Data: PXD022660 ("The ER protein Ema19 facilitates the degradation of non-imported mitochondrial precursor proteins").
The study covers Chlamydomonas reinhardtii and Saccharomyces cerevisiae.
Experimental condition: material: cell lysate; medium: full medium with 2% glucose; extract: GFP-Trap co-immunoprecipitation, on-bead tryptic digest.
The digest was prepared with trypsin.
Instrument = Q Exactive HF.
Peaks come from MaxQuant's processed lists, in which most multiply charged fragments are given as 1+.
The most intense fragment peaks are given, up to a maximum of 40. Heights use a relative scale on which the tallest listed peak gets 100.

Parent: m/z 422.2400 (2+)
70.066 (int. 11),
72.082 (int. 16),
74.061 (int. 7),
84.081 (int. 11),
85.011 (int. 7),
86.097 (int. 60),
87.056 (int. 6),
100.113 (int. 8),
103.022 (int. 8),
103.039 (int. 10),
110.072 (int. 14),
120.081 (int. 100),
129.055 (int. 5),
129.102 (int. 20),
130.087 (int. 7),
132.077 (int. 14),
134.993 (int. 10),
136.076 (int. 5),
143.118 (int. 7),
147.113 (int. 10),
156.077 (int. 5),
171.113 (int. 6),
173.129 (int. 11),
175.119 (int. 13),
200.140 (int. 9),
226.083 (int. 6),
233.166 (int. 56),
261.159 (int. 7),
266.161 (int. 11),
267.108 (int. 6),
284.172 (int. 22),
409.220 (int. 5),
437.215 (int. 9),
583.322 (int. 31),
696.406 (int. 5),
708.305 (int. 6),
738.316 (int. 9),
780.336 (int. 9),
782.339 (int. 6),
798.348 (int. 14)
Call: FLGLEHK
Conf.: tentative, 50%
Could also be: IFEAVHK (tentative, 40%)
Identified fragments (first sequence): y1 = 147.113; y2 = 284.172; y5 = 583.322; y6 = 696.406; b2 = 261.159; y1-18 = 129.102; y1-17 = 130.087; y2-18 = 266.161; a2 = 233.166; int LG-28 = 143.118; int LG = 171.113; int EH = 267.108; int GLEH = 437.215; imm(K-17) = 84.081; imm(L/I) = 86.097; imm(H) = 110.072; imm(F) = 120.081